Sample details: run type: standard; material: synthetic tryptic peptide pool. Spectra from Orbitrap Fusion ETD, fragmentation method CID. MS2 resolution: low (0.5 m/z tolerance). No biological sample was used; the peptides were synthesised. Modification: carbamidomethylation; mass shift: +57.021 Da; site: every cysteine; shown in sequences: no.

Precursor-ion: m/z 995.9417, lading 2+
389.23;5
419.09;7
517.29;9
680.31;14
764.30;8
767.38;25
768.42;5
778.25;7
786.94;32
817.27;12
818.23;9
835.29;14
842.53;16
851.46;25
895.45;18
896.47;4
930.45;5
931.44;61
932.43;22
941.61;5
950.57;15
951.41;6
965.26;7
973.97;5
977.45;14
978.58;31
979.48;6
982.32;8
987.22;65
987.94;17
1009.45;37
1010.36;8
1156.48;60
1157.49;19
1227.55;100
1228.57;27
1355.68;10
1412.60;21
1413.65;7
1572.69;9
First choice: CEECGKAFNQSYQLTR (near certain, 99%)
PTMs: only the fixed ones
Elemental formula: C82H127N25O29S2
Calculated mass: 1989.8673 Da
Explained intensity: 74%
Bond coverage: 12 of 15
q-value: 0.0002
Order taken from the database: C1-E2, L14-R16
Marked peaks:
  1227.55 y10
  987.22 prec-H2O++
  1156.48 y9
  1009.45 y8
  786.94 y13++
  1228.57 y10 13C
  851.46 y14++
  767.38 y6
  1412.60 y12
  1157.49 y9 13C
  895.45 y7
  842.53 y14-H2O++
  835.29 b7
  680.31 y5
  817.27 b7-H2O
  1355.68 y11
  517.29 y4
  1572.69 y13
  982.32 b8
  764.30 b6
  1010.36 y8 13C
  965.26 b8-NH3
  1413.65 y12 13C
  419.09 b3
  768.42 y6 13C
  389.23 y3
  896.47 y7 13C